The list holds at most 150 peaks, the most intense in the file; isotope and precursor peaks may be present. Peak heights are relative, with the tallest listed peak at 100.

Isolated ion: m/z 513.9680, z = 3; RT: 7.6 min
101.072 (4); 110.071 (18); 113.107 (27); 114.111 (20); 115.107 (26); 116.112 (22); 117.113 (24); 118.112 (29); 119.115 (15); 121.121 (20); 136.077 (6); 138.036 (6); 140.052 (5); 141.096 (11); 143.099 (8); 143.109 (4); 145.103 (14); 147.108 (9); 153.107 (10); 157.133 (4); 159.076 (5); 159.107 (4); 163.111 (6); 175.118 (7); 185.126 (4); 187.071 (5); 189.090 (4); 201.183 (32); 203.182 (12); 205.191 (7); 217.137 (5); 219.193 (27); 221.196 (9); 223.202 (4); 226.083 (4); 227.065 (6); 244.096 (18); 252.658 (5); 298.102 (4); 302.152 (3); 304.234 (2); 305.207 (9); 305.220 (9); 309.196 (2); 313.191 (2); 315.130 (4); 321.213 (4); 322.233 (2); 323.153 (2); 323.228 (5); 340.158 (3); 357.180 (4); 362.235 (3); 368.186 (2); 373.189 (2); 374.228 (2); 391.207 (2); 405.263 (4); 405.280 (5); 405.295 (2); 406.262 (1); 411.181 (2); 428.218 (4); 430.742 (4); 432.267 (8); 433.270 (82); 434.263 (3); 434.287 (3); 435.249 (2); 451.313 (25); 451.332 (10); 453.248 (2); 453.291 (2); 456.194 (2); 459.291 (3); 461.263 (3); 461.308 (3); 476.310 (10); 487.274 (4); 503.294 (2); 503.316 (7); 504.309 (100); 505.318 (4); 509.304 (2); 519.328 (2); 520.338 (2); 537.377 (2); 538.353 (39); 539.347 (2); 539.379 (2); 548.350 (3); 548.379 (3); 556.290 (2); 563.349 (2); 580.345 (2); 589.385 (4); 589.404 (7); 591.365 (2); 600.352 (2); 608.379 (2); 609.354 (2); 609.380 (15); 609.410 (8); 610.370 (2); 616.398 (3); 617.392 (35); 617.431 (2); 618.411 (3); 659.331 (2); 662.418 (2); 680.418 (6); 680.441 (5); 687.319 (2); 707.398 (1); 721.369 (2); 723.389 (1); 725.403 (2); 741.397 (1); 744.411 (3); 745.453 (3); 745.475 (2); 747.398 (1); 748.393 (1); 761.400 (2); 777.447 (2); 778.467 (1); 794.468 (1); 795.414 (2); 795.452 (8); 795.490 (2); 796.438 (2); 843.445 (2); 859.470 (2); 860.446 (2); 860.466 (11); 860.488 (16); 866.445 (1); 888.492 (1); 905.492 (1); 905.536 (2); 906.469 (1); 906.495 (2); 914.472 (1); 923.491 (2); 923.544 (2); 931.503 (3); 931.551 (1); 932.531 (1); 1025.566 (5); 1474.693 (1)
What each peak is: 451.313 [y1], 538.353 [y2], 609.380 [y3], 680.418 [y4], 795.452 [y5], 433.270 [b1], 504.309 [b2], 617.392 [b3], 745.453 [b4], 860.488 [b5], 931.503 [b6], 434.287 [y1-17], 520.338 [y2-18], 662.418 [y4-18], 777.447 [y5-18], 905.492 [y6-18], 906.495 [y6-17], 453.248 [y6-18(2+)], 487.274 [b2-17], 843.445 [b5-17], 914.472 [b6-17], 405.280 [a1], 476.310 [a2], 589.404 [a3], 159.076 [internal-AS], 187.071 [internal-DA], 315.130 [internal-QDA], 357.180 [internal-IQD], 101.072 [immonium Q], 113.107 [reporter], 114.111 [reporter], 115.107 [reporter], 116.112 [reporter], 117.113 [reporter], 118.112 [reporter], 119.115 [reporter], 121.121 [reporter]
Likeliest peptide: (itraq8)-QAIQDAASK(itraq8)
Confidence: 0.99
Not ruled out: none in contention
Mods: an iTRAQ 8-plex tag on the N-terminus and an iTRAQ 8-plex tag on K9 | Calculated mass: 1538.8878 Da | Intensity explained: 54% | Cleavages seen: 8 of 8 | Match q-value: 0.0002 | Residues whose order the peaks leave open: none

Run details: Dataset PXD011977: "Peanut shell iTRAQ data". Sample from Arachis hypogaea. Experimental condition: run type: fraction series; material: shell; extract: high-pH reversed-phase peptide fraction; itraq channels: mixed treatment conditions. Protease for the digest: trypsin. Note that the instrument was TripleTOF 5600.